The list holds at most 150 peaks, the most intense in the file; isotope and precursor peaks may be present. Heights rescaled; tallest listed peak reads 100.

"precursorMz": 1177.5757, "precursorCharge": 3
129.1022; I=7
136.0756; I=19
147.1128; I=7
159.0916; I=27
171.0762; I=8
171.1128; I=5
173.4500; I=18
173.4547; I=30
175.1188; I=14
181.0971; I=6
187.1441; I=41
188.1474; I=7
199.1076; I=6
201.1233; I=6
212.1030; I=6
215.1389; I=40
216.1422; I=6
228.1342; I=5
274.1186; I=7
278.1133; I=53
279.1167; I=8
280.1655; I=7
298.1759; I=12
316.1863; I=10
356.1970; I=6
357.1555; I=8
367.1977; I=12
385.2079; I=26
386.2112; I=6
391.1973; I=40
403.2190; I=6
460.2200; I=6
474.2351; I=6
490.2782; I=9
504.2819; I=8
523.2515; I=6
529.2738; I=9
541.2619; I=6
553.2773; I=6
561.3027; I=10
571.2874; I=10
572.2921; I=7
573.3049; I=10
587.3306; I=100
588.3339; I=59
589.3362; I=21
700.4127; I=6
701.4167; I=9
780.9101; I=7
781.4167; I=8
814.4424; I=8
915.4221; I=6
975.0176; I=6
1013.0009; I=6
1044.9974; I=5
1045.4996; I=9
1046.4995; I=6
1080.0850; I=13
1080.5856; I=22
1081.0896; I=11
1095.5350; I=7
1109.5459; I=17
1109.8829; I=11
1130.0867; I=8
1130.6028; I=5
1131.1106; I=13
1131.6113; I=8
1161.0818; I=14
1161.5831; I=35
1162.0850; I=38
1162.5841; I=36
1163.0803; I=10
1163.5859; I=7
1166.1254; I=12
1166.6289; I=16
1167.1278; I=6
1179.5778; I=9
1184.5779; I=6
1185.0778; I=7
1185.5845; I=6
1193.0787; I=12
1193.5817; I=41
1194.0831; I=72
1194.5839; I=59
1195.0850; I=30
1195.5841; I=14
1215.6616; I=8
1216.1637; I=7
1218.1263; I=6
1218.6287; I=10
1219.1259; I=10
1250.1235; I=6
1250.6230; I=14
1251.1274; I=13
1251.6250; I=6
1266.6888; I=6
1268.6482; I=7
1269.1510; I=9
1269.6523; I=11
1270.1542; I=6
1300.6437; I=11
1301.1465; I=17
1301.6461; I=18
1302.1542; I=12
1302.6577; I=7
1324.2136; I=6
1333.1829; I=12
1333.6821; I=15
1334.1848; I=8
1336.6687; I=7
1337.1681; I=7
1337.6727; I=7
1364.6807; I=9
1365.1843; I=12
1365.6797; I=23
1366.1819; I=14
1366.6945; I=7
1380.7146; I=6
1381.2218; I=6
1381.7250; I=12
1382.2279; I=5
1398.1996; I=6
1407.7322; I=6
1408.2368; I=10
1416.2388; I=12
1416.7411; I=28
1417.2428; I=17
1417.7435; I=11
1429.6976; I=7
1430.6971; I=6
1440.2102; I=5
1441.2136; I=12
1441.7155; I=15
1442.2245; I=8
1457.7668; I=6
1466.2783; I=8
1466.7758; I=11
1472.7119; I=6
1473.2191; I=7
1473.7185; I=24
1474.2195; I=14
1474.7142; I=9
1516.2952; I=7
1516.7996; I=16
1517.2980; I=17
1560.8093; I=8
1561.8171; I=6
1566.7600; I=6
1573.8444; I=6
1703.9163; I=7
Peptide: TLTSWSEGATLPTVSYEDLDIM[Oxidation]KM[Oxidation]EIPPAFR [90%]
Modified residues: oxidation on M22 and oxidation on M24; Elemental formula: C157H244N36O52S2; Calculated mass: 3529.6997 Da; Share of listed intensity explained: 22%; Bonds covered: 7 of 30; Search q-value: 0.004; Neutral mass: 3529.705 Da; Residues the ladder does not order: T1-L2, W5-E25, P28-F30
Peak labels: [(587.33, "y5"), (588.33, "y5 iso1"), (187.14, "a2"), (215.14, "b2"), (159.09, "immonium W"), (385.21, "b4-H2O"), (589.34, "y5 iso2"), (136.08, "immonium Y"), (175.12, "y1"), (298.18, "b3-H2O"), (316.19, "b3"), (571.29, "b5-H2O"), (490.28, "y4"), (188.15, "a2 iso1"), (572.29, "b5-H2O iso1"), (915.42, "b9-H2O"), (216.14, "b2 iso1"), (386.21, "b4-H2O iso1"), (403.22, "b4"), (700.41, "y6")]

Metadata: Species listed for the study: Sulfurospirillum multivorans and Sulfurospirillum cavolei NBRC 109482. Sample conditions: material: cells; extract: crude extract, short SDS gel cleanup. Digested with trypsin. The instrument was Orbitrap Fusion, and the fragmentation method was HCD.